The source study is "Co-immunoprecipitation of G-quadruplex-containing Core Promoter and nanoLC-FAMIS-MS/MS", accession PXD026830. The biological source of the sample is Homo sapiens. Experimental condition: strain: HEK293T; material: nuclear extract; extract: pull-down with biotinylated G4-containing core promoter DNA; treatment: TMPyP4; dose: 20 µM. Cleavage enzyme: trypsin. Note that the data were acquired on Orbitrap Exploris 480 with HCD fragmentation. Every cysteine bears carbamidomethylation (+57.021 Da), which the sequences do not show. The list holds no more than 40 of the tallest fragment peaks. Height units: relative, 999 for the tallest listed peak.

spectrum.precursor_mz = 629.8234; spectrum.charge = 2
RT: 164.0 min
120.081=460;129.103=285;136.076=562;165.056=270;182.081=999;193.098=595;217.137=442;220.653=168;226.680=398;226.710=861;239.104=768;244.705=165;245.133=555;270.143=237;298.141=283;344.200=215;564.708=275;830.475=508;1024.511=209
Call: MLVLFETSVGY (prob. 0.80)
Observed mass: 1257.632 Da
Marked peaks:
120.081=460 <imm F>;129.103=285 <none>;136.076=562 <imm Y>;165.056=270 <none>;182.081=999 <y1>;193.098=595 <none>;217.137=442 <a2>;220.653=168 <none>;226.680=398 <none>;226.710=861 <none>;239.104=768 <y2>;244.705=165 <none>;245.133=555 <b2>;270.143=237 <none>;298.141=283 <none>;344.200=215 <b3>;564.708=275 <none>;830.475=508 <none>;1024.511=209 <none>